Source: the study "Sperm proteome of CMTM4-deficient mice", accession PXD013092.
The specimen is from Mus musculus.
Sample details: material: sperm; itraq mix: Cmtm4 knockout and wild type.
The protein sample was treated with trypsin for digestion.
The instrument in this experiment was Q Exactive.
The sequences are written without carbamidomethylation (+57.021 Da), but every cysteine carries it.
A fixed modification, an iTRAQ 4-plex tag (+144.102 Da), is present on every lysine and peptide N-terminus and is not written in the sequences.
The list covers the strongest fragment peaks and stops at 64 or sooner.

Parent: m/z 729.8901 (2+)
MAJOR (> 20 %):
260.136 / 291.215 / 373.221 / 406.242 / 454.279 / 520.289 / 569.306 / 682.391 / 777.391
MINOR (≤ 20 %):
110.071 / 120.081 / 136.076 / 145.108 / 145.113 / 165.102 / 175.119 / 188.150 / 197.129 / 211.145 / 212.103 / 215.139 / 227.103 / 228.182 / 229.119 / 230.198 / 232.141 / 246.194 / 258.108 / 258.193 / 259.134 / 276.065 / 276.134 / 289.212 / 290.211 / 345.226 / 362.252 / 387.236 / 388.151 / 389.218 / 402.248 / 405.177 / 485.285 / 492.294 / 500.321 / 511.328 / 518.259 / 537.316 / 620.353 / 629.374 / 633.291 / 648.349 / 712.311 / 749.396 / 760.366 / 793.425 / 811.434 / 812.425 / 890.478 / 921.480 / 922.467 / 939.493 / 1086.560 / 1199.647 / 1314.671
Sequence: DIFQEIYDK
Certainty: very strong
Alternative assignments: none in contention
Theoretical neutral mass: 1457.7646 Da; Error: +0.7 ppm; Share of listed intensity explained: 76%; Bond coverage: 8 of 8; From protein: Isocitrate dehydrogenase [NADP] cytoplasmic (Idh1, O88844); Protein positions: 225-233; Organism: Mus musculus; Order taken from the database: none
Peak labels:
120.081,F immonium
136.076,Y immonium
145.108,cleaved tag
232.141,a1
258.108,QE internal
260.136,b1
276.134,FQ internal
291.215,y1
345.226,a2
373.221,b2
389.218,y2-NH3
405.177,FQE internal
406.242,y2
492.294,a3
518.259,IFQE internal
520.289,b3
569.306,y3
620.353,a4
648.349,b4
682.391,y4
749.396,a5
760.366,b5-NH3
777.391,b5
793.425,y5-H2O
811.434,y5
890.478,b6
921.480,y6-H2O
922.467,y6-NH3
939.493,y6
1086.560,y7
1199.647,y8